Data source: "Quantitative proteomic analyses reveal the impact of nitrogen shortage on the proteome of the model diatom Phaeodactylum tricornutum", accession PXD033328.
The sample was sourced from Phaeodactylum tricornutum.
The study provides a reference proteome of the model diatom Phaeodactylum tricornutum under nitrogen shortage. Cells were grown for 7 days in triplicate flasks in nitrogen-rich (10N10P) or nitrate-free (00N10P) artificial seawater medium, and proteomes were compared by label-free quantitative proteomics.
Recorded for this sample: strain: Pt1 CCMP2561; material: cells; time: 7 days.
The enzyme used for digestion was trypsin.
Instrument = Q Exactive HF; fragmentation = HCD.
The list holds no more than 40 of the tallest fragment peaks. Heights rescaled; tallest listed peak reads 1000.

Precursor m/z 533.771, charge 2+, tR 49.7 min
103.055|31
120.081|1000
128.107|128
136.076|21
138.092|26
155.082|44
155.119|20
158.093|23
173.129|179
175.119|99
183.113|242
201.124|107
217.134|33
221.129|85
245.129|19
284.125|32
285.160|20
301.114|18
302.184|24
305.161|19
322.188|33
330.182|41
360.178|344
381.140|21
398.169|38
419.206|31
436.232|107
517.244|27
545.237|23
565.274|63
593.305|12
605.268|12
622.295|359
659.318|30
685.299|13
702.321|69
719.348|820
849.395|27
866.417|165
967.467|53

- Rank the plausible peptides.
  VTFPGENFR (99%)

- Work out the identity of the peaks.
  120.081  immonium F
719.348  y(6)
622.295  y(5)
360.178  y(6)++
183.113  b(2)-H2O
173.129  a(2)
866.417  y(7)
436.232  y(3)
201.124  b(2)
175.119  y(1)
702.321  y(6)-NH3
565.274  y(4)
967.467  y(8)
155.082  int. PG
330.182  b(3)-H2O
398.169  int. PGEN
217.134  int. FP-CO
322.188  y(2)
284.125  int. PGE
419.206  y(3)-NH3
849.395  y(7)-NH3
158.093  y(1)-NH3
545.237  int. PGENF
245.129  int. FP
305.161  y(2)-NH3
301.114  int. GEN
605.268  y(5)-NH3

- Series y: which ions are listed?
  y1, y2, y3, y4, y5, y6, y7 and y8.

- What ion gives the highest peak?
  That peak, m/z 120.081, is immonium F: the immonium ion of phenylalanine.

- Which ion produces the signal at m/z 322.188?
  Peak at m/z 322.188, assigned y(2): the last 2 residues (FR), charge 1+.